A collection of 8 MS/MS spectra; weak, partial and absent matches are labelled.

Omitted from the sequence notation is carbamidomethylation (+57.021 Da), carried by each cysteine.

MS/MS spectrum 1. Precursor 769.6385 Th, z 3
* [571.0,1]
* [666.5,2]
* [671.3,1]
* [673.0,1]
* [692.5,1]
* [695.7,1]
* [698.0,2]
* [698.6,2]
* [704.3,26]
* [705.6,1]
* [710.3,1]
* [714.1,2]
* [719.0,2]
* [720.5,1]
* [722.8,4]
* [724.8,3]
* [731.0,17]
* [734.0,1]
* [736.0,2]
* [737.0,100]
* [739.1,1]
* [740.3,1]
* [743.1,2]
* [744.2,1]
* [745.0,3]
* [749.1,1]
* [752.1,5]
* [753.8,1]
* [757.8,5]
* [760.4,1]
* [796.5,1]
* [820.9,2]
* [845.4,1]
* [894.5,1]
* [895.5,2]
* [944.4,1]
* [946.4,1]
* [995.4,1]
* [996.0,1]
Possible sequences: {"SSEDS[Phospho]GS[Phospho]RKGSSSEVFSDAAR picked at isotope +1": "doubtful", "SSEDS[Phospho]GSRKGSSS[Phospho]EVFSDAAR picked at isotope +1": "doubtful", "SSEDS[Phospho]GSRKGS[Phospho]SSEVFSDAAR picked at isotope +1": "doubtful", "SSEDS[Phospho]GSRKGSS[Phospho]SEVFSDAAR picked at isotope +1": "doubtful"}
Fragment assignments (best match): 737.0 (p-H3PO4+++); 722.8 (b14-H3PO4++); 666.5 (y6); 698.0 (b13-H2O++)

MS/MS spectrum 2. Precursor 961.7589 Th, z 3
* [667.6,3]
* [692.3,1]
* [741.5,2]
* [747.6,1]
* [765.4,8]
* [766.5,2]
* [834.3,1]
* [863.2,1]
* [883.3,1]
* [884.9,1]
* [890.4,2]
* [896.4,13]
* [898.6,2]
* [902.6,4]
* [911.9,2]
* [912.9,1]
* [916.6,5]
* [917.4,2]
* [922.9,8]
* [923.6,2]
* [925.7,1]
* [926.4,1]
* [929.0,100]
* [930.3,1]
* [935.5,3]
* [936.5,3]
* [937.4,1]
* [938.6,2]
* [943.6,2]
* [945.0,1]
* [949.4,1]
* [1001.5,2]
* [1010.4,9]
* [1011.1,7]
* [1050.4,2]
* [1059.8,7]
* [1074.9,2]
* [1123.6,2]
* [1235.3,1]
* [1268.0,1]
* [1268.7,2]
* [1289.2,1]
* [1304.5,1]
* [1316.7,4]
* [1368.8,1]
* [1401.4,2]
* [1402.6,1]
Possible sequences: {"HIKEEPLS[Phospho]EEEPCTSTAVPS[Phospho]PEKK picked at isotope +1": "leaning", "HIKEEPLSEEEPCTS[Phospho]TAVPS[Phospho]PEKK picked at isotope +1": "doubtful"}
Fragment assignments (best match): 929.0 (p-H3PO4+++); 1010.4 (b17++ or b18-H3PO4++); 765.4 (y6); 916.6 (b8-H3PO4); 1316.7 (y22++); 667.6 (y6-H3PO4); 935.5 (y8); 917.4 (b8-H3PO4 isotope)

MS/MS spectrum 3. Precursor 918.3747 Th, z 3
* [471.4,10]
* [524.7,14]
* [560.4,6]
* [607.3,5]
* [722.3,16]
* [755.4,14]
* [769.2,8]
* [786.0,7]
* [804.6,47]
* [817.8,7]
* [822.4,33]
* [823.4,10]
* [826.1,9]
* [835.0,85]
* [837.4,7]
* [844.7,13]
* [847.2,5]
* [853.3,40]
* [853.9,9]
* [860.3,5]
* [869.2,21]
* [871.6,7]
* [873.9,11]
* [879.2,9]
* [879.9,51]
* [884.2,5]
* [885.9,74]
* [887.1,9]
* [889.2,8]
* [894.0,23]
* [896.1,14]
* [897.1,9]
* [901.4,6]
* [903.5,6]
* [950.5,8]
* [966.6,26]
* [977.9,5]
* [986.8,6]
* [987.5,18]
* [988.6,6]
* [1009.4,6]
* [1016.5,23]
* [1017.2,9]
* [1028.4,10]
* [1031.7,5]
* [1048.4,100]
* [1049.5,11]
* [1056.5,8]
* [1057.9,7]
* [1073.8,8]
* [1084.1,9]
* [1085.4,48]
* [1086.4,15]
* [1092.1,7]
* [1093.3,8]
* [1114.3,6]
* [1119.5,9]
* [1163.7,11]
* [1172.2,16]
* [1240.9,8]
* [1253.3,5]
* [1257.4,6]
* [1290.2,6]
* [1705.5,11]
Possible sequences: {"SRS[Phospho]PVDS[Phospho]PVPASM[Oxidation]FAPEPSS[Phospho]PGAAR": "leaning", "SRS[Phospho]PVDS[Phospho]PVPASM[Oxidation]FAPEPS[Phospho]SPGAAR": "doubtful", "S[Phospho]RSPVDS[Phospho]PVPASM[Oxidation]FAPEPSS[Phospho]PGAAR": "doubtful"}
Protein: GTP-binding protein 1 (Gtpbp1, O08582)
Fragment assignments (best match): 1048.4 (y10); 835.0 (y16++); 885.9 (p-H3PO4+++); 1085.4 (b9); 804.6 (b15-H3PO4++); 822.4 (y8); 966.6 (b17++); 1016.5 (y19++); 987.5 (b9-H3PO4); 722.3 (b6); 1172.2 (y22++); 1086.4 (b9 isotope); 524.7 (y10++); 1049.5 (y10 isotope); 1705.5 (b15); 471.4 (y5); 823.4 (y8 isotope); 1119.5 (y11); 769.2 (b14-H3PO4++); 889.2 (b7); 1093.3 (b20-H3PO4++); 1073.8 (y20++); 950.5 (y10-H3PO4); 1240.9 (b24-H3PO4++); 817.8 (b14++); 786.0 (y16-H3PO4++); 1009.4 (b19-H3PO4++); 560.4 (y11++); 1290.2 (b24++); 988.6 (b9-H3PO4 isotope); 607.3 (b5); 1253.3 (b11)

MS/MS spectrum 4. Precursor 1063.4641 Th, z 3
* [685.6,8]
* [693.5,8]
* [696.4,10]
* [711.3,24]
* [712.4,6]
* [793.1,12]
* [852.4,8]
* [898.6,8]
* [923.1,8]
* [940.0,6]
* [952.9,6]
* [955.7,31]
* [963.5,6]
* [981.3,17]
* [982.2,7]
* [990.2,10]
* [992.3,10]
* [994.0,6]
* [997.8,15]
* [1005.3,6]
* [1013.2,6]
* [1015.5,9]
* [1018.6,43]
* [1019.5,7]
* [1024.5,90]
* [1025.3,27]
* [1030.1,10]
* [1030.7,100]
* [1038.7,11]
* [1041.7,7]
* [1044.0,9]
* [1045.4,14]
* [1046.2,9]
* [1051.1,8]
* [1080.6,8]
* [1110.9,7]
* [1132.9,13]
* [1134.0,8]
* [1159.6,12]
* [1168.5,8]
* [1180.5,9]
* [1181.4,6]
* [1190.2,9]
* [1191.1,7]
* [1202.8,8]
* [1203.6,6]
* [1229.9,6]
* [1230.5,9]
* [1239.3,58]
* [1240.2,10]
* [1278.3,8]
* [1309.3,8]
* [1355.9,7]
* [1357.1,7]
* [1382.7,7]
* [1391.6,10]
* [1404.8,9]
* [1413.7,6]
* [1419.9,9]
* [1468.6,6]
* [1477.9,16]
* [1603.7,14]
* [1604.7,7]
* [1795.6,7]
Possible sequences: {"GHTQTWPDTSS[Phospho]PEVM[Oxidation]QTQVES[Phospho]PLLQSK picked at isotope +1": "leaning", "GHTQTWPDTS[Phospho]SPEVM[Oxidation]QTQVES[Phospho]PLLQSK picked at isotope +1": "doubtful"}
Protein: Serine/arginine repetitive matrix protein 2 (Srrm2, Q8BTI8)
Fragment assignments (best match): 1030.7 (p-H3PO4+++); 1024.5 (b9); 1239.3 (y21++); 955.7 (y16++); 711.3 (b6); 981.3 (y8 or b17-H2O++); 1477.9 (b25++); 1045.4 (b18-H2O++); 1603.7 (b14); 1132.9 (y19++); 1159.6 (b20-H2O++); 793.1 (y13++); 1030.1 (y17-H2O++); 990.2 (y17-H3PO4++ or b17++); 1180.5 (b11-H3PO4); 1404.8 (b24-H2O++); 1278.3 (b11); 685.6 (y6); 693.5 (b6-H2O); 1080.6 (y9); 852.4 (y7); 1168.5 (b20++); 1357.1 (b23++); 1604.7 (b14 isotope); 1382.7 (y23++); 963.5 (y8-H2O); 1413.7 (b24++); 1181.4 (b11-H3PO4 isotope); 1005.3 (b18-H3PO4++); 712.4 (b6 isotope); 940.0 (b16++)

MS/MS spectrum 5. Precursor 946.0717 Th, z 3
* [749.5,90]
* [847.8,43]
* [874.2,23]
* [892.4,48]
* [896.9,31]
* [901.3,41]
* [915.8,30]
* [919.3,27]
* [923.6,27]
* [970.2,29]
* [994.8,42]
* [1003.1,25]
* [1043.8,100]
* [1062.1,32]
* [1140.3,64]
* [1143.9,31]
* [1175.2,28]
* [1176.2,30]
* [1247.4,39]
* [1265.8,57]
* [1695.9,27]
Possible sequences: {"ES[Phospho]ETFSDSS[Phospho]PIEIIDEFPTFVSAK picked at isotope +1": "doubtful", "ESETFSDS[Phospho]S[Phospho]PIEIIDEFPTFVSAK picked at isotope +1": "doubtful", "ESETFS[Phospho]DSS[Phospho]PIEIIDEFPTFVSAK picked at isotope +1": "doubtful", "ESET[Phospho]FSDSS[Phospho]PIEIIDEFPTFVSAK picked at isotope +1": "doubtful"}
Fragment assignments (best match): 1043.8 (b18-H3PO4++ or b17++); 749.5 (y7); 896.9 (b15-H2O++ or y8); 1695.9 (b14)

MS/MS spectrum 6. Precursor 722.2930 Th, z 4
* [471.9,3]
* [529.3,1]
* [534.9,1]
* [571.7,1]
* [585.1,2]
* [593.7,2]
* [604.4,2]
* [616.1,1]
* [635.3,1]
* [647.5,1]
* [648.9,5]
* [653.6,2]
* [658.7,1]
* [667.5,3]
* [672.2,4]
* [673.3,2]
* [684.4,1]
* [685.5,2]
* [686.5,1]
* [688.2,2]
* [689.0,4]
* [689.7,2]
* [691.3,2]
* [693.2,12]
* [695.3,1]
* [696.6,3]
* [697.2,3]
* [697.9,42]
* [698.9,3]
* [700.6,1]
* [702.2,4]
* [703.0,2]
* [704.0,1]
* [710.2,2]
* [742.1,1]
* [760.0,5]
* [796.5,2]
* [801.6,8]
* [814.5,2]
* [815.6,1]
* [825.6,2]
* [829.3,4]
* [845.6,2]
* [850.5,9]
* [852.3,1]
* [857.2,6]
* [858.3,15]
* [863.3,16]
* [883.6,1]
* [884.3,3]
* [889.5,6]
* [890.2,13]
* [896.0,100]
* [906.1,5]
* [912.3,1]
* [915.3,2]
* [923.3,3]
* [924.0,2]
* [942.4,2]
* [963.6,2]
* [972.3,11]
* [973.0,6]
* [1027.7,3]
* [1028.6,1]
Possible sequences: {"SLLSHEFQDETDTEEETLYS[Phospho]S[Phospho]KH picked at isotope +1": "doubtful", "SLLSHEFQDET[Phospho]DTEEETLYSS[Phospho]KH picked at isotope +1": "doubtful", "SLLSHEFQDET[Phospho]DT[Phospho]EEETLYSSKH picked at isotope +1": "doubtful", "SLLSHEFQDET[Phospho]DTEEETLYS[Phospho]SKH picked at isotope +1": "doubtful"}
Fragment assignments (best match): 896.0 (y21+++); 697.9 (p-H3PO4++++); 863.3 (y21-H3PO4+++); 858.3 (y20+++); 972.3 (y15++); 850.5 (y13++); 801.6 (y13-H3PO4++); 923.3 (y15-H3PO4++); 667.5 (b6); 942.4 (b8); 814.5 (b7); 815.6 (b7 isotope)

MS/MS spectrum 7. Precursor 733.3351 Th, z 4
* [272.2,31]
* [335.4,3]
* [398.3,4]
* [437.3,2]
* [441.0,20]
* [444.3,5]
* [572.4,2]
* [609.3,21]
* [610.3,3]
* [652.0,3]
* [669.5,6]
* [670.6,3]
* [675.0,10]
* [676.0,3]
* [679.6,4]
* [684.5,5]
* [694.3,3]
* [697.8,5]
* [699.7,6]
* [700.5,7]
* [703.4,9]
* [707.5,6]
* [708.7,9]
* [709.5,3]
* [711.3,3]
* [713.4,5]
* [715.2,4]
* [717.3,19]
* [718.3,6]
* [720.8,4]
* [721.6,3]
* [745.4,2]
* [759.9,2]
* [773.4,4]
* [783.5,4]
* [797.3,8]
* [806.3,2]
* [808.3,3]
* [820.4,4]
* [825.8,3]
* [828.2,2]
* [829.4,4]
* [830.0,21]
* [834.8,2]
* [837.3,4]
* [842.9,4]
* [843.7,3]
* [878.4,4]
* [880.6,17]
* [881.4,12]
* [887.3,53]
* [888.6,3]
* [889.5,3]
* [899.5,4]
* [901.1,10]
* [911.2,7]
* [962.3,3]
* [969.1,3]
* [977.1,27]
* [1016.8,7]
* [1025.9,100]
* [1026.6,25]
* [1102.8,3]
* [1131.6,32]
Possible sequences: {"SFS[Phospho]PKS[Phospho]PLELGEKLS[Phospho]PLPGGPGAGDPR": "tentative", "S[Phospho]FS[Phospho]PKSPLELGEKLS[Phospho]PLPGGPGAGDPR": "doubtful", "S[Phospho]FSPKS[Phospho]PLELGEKLS[Phospho]PLPGGPGAGDPR": "doubtful"}
Protein: NGFI-A-binding protein 2 (Nab2, Q61127)
Fragment assignments (best match): 1025.9 (b18-H3PO4++ or b17++); 1131.6 (b20++); 272.2 (y2); 977.1 (b17-H3PO4++); 830.0 (b23+++); 609.3 (b5-H2O); 441.0 (y10++); 880.6 (y10); 675.0 (y20-H2O+++); 703.4 (b19-H3PO4+++); 669.5 (y7); 444.3 (y4); 783.5 (y9); 670.6 (y7 isotope); 572.4 (y6)

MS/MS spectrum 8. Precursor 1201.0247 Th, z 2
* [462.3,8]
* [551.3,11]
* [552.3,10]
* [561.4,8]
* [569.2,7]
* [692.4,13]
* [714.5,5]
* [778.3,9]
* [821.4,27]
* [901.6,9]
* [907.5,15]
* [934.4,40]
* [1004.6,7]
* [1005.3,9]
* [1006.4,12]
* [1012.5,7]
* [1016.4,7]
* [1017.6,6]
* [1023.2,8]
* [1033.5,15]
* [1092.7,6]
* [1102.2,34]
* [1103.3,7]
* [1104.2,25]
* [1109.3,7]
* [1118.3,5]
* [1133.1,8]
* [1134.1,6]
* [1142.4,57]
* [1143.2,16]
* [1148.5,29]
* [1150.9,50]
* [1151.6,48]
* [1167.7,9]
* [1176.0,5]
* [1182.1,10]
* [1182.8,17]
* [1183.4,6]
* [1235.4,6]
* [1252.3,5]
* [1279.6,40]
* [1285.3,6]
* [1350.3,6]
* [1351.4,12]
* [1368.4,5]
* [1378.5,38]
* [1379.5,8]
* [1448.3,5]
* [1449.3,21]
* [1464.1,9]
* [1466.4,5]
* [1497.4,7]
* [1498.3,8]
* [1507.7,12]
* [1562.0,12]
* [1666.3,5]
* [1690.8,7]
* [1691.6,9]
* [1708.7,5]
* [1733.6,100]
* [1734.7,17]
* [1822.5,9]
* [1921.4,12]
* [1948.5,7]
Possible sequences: {"QQDS[Phospho]QPEEVMDVLEMVESVK picked at isotope +1": "confident"}
Calculated mass: 2399.0274 Da
Explained intensity: 52%
Cleavages seen: 11 of 19
Protein: Pinin (Pnn, O35691)
Order taken from the database: Q1-Q5, P6-E7, E17-K20
Fragment assignments: 1733.6 (y15); 1151.6 (p-H3PO4++); 1279.6 (y11); 934.4 (y8); 1378.5 (y12); 1148.5 (y10); 821.4 (y7); 1104.2 (b9-NH3); 1734.7 (y15 isotope); 1033.5 (y9); 692.4 (y6); 1507.7 (y13); 1691.6 (b14-NH3); 1005.3 (b8-NH3); 561.4 (y5); 462.3 (y4); 1379.5 (y12 isotope); 1016.4 (y9-NH3); 569.2 (b5-H3PO4); 1350.3 (b11-NH3); 1235.4 (b10-NH3); 1368.4 (b12-H3PO4); 1252.3 (b10); 1466.4 (b12); 1708.7 (b14); 1448.3 (b12-H2O)

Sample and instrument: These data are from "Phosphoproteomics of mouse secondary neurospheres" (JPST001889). Biological source: Mus musculus. Cleavage enzyme: trypsin. The mass spectrometer was LTQ Orbitrap. Fragment m/z values are accurate only to about 0.5.